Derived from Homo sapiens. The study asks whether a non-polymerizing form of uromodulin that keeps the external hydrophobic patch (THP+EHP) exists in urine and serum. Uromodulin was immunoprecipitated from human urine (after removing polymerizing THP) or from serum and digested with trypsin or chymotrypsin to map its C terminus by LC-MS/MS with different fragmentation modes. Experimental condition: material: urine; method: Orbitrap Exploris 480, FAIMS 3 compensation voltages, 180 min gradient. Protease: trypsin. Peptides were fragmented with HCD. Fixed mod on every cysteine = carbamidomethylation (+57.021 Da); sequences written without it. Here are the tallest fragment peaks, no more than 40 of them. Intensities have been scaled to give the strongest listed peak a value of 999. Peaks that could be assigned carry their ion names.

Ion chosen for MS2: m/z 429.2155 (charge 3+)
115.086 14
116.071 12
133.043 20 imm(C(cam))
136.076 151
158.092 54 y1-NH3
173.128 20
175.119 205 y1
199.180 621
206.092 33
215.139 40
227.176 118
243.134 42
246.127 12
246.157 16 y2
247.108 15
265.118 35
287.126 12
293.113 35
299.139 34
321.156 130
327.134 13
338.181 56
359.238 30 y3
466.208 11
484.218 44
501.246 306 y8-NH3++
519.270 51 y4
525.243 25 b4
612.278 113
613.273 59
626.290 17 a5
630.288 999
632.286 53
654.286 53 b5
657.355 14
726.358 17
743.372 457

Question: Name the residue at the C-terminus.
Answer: Residue: arginine (R).

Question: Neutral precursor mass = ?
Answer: The m/z less the proton mass (1.00728), all multiplied by 3, is 1284.625 Da.

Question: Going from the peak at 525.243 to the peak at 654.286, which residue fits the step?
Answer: Observed 129.043, residue mass 129.043, matched to glutamate (E).

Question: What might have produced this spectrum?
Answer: [-17.0265]-QRQEELCLAR
Certainty: 99%
Other candidates: none

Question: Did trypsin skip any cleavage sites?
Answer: Missed sites: 1, after R2.

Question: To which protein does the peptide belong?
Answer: Retinol-binding protein 4 (RBP4, P02753), residues 172 to 181.